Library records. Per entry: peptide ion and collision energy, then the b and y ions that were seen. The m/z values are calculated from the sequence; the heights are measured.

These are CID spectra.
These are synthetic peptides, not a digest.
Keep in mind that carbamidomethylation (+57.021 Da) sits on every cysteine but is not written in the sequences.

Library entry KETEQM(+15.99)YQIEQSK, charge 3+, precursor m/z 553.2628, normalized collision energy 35
peak_mz:234.145 intensity:59 ion:y2, peak_mz:258.145 intensity:29 ion:b2, peak_mz:302.669 intensity:59 ion:y5++, peak_mz:308.650 intensity:29 ion:b5++, peak_mz:359.193 intensity:59 ion:b3
peak_mz:362.203 intensity:88 ion:y3, peak_mz:366.698 intensity:44 ion:y6++, peak_mz:382.168 intensity:338 ion:b6++, peak_mz:448.230 intensity:162 ion:y7++, peak_mz:463.700 intensity:220 ion:b7++
peak_mz:488.235 intensity:118 ion:b4, peak_mz:491.246 intensity:617 ion:y4, peak_mz:521.747 intensity:162 ion:y8++, peak_mz:527.729 intensity:838 ion:b8++, peak_mz:584.271 intensity:367 ion:b9++
peak_mz:585.777 intensity:103 ion:y9++, peak_mz:604.330 intensity:999 ion:y5, peak_mz:616.294 intensity:162 ion:b5, peak_mz:648.792 intensity:103 ion:b10++, peak_mz:650.298 intensity:29 ion:y10++
peak_mz:700.822 intensity:59 ion:y11++, peak_mz:712.822 intensity:147 ion:b11++, peak_mz:732.389 intensity:426 ion:y6, peak_mz:756.338 intensity:118 ion:b12++, peak_mz:763.329 intensity:294 ion:b6
peak_mz:765.343 intensity:29 ion:y12++, peak_mz:895.452 intensity:235 ion:y7, peak_mz:926.392 intensity:162 ion:b7, peak_mz:1054.451 intensity:88 ion:b8

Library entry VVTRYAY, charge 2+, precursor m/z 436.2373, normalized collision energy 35
peak_mz:182.081 intensity:240 ion:y1, peak_mz:199.144 intensity:290 ion:b2, peak_mz:253.118 intensity:30 ion:y2, peak_mz:300.192 intensity:10 ion:b3, peak_mz:337.169 intensity:20 ion:y5++
peak_mz:345.700 intensity:80 ion:b6++, peak_mz:416.182 intensity:30 ion:y3, peak_mz:456.293 intensity:40 ion:b4, peak_mz:572.283 intensity:40 ion:y4, peak_mz:619.356 intensity:40 ion:b5
peak_mz:673.330 intensity:999 ion:y5, peak_mz:690.393 intensity:430 ion:b6, peak_mz:772.399 intensity:40 ion:y6

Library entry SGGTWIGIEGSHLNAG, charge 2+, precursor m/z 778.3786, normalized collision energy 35
peak_mz:303.130 intensity:30 ion:b4, peak_mz:374.203 intensity:20 ion:y4, peak_mz:489.209 intensity:90 ion:b5, peak_mz:511.262 intensity:40 ion:y5, peak_mz:534.278 intensity:20 ion:y11++
peak_mz:591.781 intensity:20 ion:b12++, peak_mz:598.294 intensity:60 ion:y6, peak_mz:602.293 intensity:300 ion:b6, peak_mz:627.317 intensity:80 ion:y12++, peak_mz:648.323 intensity:80 ion:b13++
peak_mz:655.316 intensity:300 ion:y7, peak_mz:659.315 intensity:50 ion:b7, peak_mz:677.841 intensity:70 ion:y13++, peak_mz:705.344 intensity:350 ion:b14++, peak_mz:706.352 intensity:220 ion:y14++
peak_mz:734.863 intensity:50 ion:y15++, peak_mz:740.863 intensity:919 ion:b15++, peak_mz:784.358 intensity:50 ion:y8, peak_mz:897.442 intensity:100 ion:y9, peak_mz:901.441 intensity:150 ion:b9
peak_mz:954.464 intensity:999 ion:y10, peak_mz:958.463 intensity:20 ion:b10, peak_mz:1045.495 intensity:40 ion:b11, peak_mz:1067.548 intensity:310 ion:y11, peak_mz:1182.554 intensity:80 ion:b12
peak_mz:1253.627 intensity:80 ion:y12, peak_mz:1295.638 intensity:100 ion:b13

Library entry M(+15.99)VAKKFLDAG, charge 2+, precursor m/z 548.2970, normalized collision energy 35
peak_mz:247.111 intensity:280 ion:b2, peak_mz:262.103 intensity:110 ion:y3, peak_mz:318.148 intensity:280 ion:b3, peak_mz:325.679 intensity:20 ion:y6++, peak_mz:361.207 intensity:30 ion:b6++
peak_mz:375.187 intensity:80 ion:y4, peak_mz:389.727 intensity:30 ion:y7++, peak_mz:417.749 intensity:150 ion:b7++, peak_mz:425.245 intensity:270 ion:y8++, peak_mz:446.243 intensity:60 ion:b4
peak_mz:475.262 intensity:999 ion:b8++, peak_mz:510.781 intensity:759 ion:b9++, peak_mz:522.256 intensity:130 ion:y5, peak_mz:574.338 intensity:120 ion:b5, peak_mz:650.351 intensity:360 ion:y6
peak_mz:721.407 intensity:310 ion:b6, peak_mz:778.446 intensity:350 ion:y7, peak_mz:834.491 intensity:420 ion:b7, peak_mz:849.483 intensity:939 ion:y8, peak_mz:948.551 intensity:150 ion:y9
peak_mz:949.518 intensity:130 ion:b8

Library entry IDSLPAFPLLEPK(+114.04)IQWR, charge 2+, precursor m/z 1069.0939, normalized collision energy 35
peak_mz:316.150 intensity:20 ion:b3, peak_mz:361.198 intensity:10 ion:y2, peak_mz:429.234 intensity:30 ion:b4, peak_mz:489.257 intensity:50 ion:y3, peak_mz:526.287 intensity:30 ion:b5
peak_mz:597.324 intensity:10 ion:b6, peak_mz:602.341 intensity:30 ion:y4, peak_mz:697.401 intensity:150 ion:y10++, peak_mz:744.393 intensity:70 ion:b7, peak_mz:768.427 intensity:60 ion:b13++
peak_mz:770.935 intensity:60 ion:y11++, peak_mz:844.479 intensity:10 ion:y5, peak_mz:854.980 intensity:959 ion:y13++, peak_mz:911.522 intensity:70 ion:y14++, peak_mz:941.532 intensity:659 ion:y6
peak_mz:954.529 intensity:60 ion:b9, peak_mz:1012.552 intensity:30 ion:y16++, peak_mz:1070.574 intensity:30 ion:y7, peak_mz:1183.658 intensity:110 ion:y8, peak_mz:1196.656 intensity:50 ion:b11
peak_mz:1296.742 intensity:30 ion:y9, peak_mz:1393.795 intensity:999 ion:y10, peak_mz:1535.847 intensity:10 ion:b13, peak_mz:1540.863 intensity:90 ion:y11, peak_mz:1611.901 intensity:20 ion:y12
peak_mz:1648.931 intensity:20 ion:b14, peak_mz:1708.953 intensity:110 ion:y13

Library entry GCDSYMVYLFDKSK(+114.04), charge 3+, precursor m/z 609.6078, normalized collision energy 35
peak_mz:218.059 intensity:80 ion:b2, peak_mz:238.645 intensity:10 ion:y3++, peak_mz:261.156 intensity:20 ion:y1, peak_mz:333.086 intensity:20 ion:b3, peak_mz:348.188 intensity:10 ion:y2
peak_mz:369.693 intensity:40 ion:y5++, peak_mz:420.118 intensity:30 ion:b4, peak_mz:426.235 intensity:60 ion:y6++, peak_mz:476.283 intensity:80 ion:y3, peak_mz:507.766 intensity:130 ion:y7++
peak_mz:557.301 intensity:70 ion:y8++, peak_mz:583.182 intensity:40 ion:b5, peak_mz:591.310 intensity:300 ion:y4, peak_mz:622.821 intensity:20 ion:y9++, peak_mz:704.352 intensity:110 ion:y10++
peak_mz:714.222 intensity:60 ion:b6, peak_mz:738.378 intensity:400 ion:y5, peak_mz:740.318 intensity:20 ion:b12++, peak_mz:747.869 intensity:270 ion:y11++, peak_mz:783.834 intensity:10 ion:b13++
peak_mz:805.382 intensity:999 ion:y12++, peak_mz:813.291 intensity:140 ion:b7, peak_mz:851.462 intensity:120 ion:y6, peak_mz:885.397 intensity:10 ion:y13++, peak_mz:976.354 intensity:160 ion:b8
peak_mz:1014.525 intensity:110 ion:y7, peak_mz:1089.438 intensity:30 ion:b9

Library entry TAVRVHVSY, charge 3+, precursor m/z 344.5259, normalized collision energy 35
peak_mz:173.092 intensity:150 ion:b2, peak_mz:182.081 intensity:330 ion:y1, peak_mz:269.113 intensity:170 ion:y2, peak_mz:332.698 intensity:290 ion:b6++, peak_mz:368.182 intensity:80 ion:y3
peak_mz:380.709 intensity:20 ion:y6++, peak_mz:382.232 intensity:280 ion:b7++, peak_mz:425.748 intensity:999 ion:b8++, peak_mz:430.243 intensity:929 ion:y7++, peak_mz:465.761 intensity:529 ion:y8++
peak_mz:664.389 intensity:50 ion:b6

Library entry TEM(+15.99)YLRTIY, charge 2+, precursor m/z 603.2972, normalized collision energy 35
peak_mz:182.081 intensity:50 ion:y1, peak_mz:231.098 intensity:50 ion:b2, peak_mz:295.165 intensity:25 ion:y2, peak_mz:378.133 intensity:37 ion:b3, peak_mz:396.213 intensity:25 ion:y3
peak_mz:405.694 intensity:50 ion:b6++, peak_mz:456.218 intensity:275 ion:b7++, peak_mz:488.252 intensity:100 ion:y7++, peak_mz:512.760 intensity:999 ion:b8++, peak_mz:541.196 intensity:50 ion:b4
peak_mz:552.314 intensity:187 ion:y4, peak_mz:654.280 intensity:75 ion:b5, peak_mz:665.398 intensity:87 ion:y5, peak_mz:810.381 intensity:212 ion:b6, peak_mz:828.461 intensity:112 ion:y6
peak_mz:911.429 intensity:262 ion:b7, peak_mz:975.497 intensity:137 ion:y7, peak_mz:1024.513 intensity:375 ion:b8

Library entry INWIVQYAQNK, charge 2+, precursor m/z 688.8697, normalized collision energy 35
peak_mz:228.134 intensity:90 ion:b2, peak_mz:261.156 intensity:80 ion:y2, peak_mz:389.214 intensity:160 ion:y3, peak_mz:414.214 intensity:430 ion:b3, peak_mz:425.725 intensity:20 ion:y7++
peak_mz:460.251 intensity:320 ion:y4, peak_mz:482.267 intensity:80 ion:y8++, peak_mz:527.298 intensity:270 ion:b4, peak_mz:575.306 intensity:220 ion:y9++, peak_mz:623.315 intensity:460 ion:y5
peak_mz:626.366 intensity:310 ion:b5, peak_mz:632.328 intensity:100 ion:y10++, peak_mz:751.373 intensity:649 ion:y6, peak_mz:754.425 intensity:250 ion:b6, peak_mz:850.442 intensity:999 ion:y7
peak_mz:917.488 intensity:240 ion:b7, peak_mz:963.526 intensity:440 ion:y8, peak_mz:988.525 intensity:240 ion:b8, peak_mz:1116.584 intensity:160 ion:b9, peak_mz:1149.605 intensity:430 ion:y9
peak_mz:1230.627 intensity:60 ion:b10, peak_mz:1263.648 intensity:10 ion:y10

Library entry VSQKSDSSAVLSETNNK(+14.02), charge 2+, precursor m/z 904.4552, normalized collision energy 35
peak_mz:275.171 intensity:20 ion:y2, peak_mz:315.166 intensity:10 ion:b3, peak_mz:389.214 intensity:40 ion:y3, peak_mz:443.261 intensity:110 ion:b4, peak_mz:459.748 intensity:20 ion:y8++
peak_mz:490.262 intensity:240 ion:y4, peak_mz:495.249 intensity:10 ion:b10++, peak_mz:530.293 intensity:70 ion:b5, peak_mz:582.299 intensity:10 ion:y11++, peak_mz:595.307 intensity:10 ion:b12++
peak_mz:619.305 intensity:130 ion:y5, peak_mz:639.812 intensity:10 ion:y12++, peak_mz:645.320 intensity:400 ion:b6, peak_mz:683.328 intensity:10 ion:y13++, peak_mz:706.337 intensity:799 ion:y6
peak_mz:732.352 intensity:90 ion:b7, peak_mz:747.376 intensity:490 ion:y14++, peak_mz:811.405 intensity:280 ion:y15++, peak_mz:819.421 intensity:999 ion:y7, peak_mz:854.921 intensity:360 ion:y16++
peak_mz:890.421 intensity:150 ion:b9, peak_mz:918.489 intensity:330 ion:y8, peak_mz:989.490 intensity:759 ion:b10, peak_mz:1076.558 intensity:340 ion:y10, peak_mz:1102.574 intensity:380 ion:b11
peak_mz:1163.590 intensity:659 ion:y11, peak_mz:1189.606 intensity:80 ion:b12, peak_mz:1278.617 intensity:420 ion:y12, peak_mz:1318.649 intensity:110 ion:b13, peak_mz:1365.649 intensity:949 ion:y13
peak_mz:1419.696 intensity:20 ion:b14, peak_mz:1493.744 intensity:70 ion:y14, peak_mz:1533.739 intensity:60 ion:b15, peak_mz:1621.803 intensity:10 ion:y15, peak_mz:1647.782 intensity:10 ion:b16

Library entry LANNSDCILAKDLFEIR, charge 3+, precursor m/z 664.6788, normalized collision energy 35
peak_mz:288.203 intensity:81 ion:y2, peak_mz:299.171 intensity:20 ion:b3, peak_mz:413.214 intensity:30 ion:b4, peak_mz:417.246 intensity:20 ion:y3, peak_mz:460.764 intensity:50 ion:y7++
peak_mz:496.282 intensity:91 ion:y8++, peak_mz:500.246 intensity:40 ion:b5, peak_mz:552.824 intensity:91 ion:y9++, peak_mz:564.314 intensity:151 ion:y4, peak_mz:609.366 intensity:30 ion:y10++
peak_mz:615.273 intensity:61 ion:b6, peak_mz:658.319 intensity:20 ion:b12++, peak_mz:677.398 intensity:40 ion:y5, peak_mz:689.382 intensity:111 ion:y11++, peak_mz:714.861 intensity:30 ion:b13++
peak_mz:746.895 intensity:293 ion:y12++, peak_mz:790.411 intensity:565 ion:y13++, peak_mz:792.425 intensity:71 ion:y6, peak_mz:847.433 intensity:454 ion:y14++, peak_mz:852.917 intensity:40 ion:b15++
peak_mz:888.388 intensity:20 ion:b8, peak_mz:904.454 intensity:999 ion:y15++, peak_mz:920.520 intensity:20 ion:y7, peak_mz:939.973 intensity:454 ion:y16++, peak_mz:991.557 intensity:20 ion:y8
peak_mz:1072.509 intensity:20 ion:b10

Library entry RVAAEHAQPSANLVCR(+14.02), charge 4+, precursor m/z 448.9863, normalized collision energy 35
peak_mz:175.086 intensity:10 ion:y2++, peak_mz:189.135 intensity:80 ion:y1, peak_mz:199.629 intensity:10 ion:b4++, peak_mz:224.620 intensity:60 ion:y3++, peak_mz:281.163 intensity:50 ion:y4++
peak_mz:320.839 intensity:30 ion:b9+++, peak_mz:332.680 intensity:40 ion:b6++, peak_mz:338.184 intensity:60 ion:y5++, peak_mz:349.165 intensity:470 ion:y2, peak_mz:349.849 intensity:90 ion:b10+++
peak_mz:368.198 intensity:20 ion:b7++, peak_mz:373.703 intensity:30 ion:y6++, peak_mz:411.543 intensity:160 ion:b12+++, peak_mz:417.219 intensity:60 ion:y7++, peak_mz:432.228 intensity:80 ion:b8++
peak_mz:482.260 intensity:330 ion:b14+++, peak_mz:524.270 intensity:60 ion:b10++, peak_mz:527.294 intensity:30 ion:b5, peak_mz:535.604 intensity:10 ion:b15+++, peak_mz:559.789 intensity:100 ion:b11++
peak_mz:561.318 intensity:70 ion:y4, peak_mz:565.293 intensity:40 ion:y10++, peak_mz:616.810 intensity:999 ion:b12++, peak_mz:664.353 intensity:20 ion:b6, peak_mz:673.352 intensity:390 ion:b13++
peak_mz:675.361 intensity:20 ion:y5, peak_mz:722.886 intensity:10 ion:b14++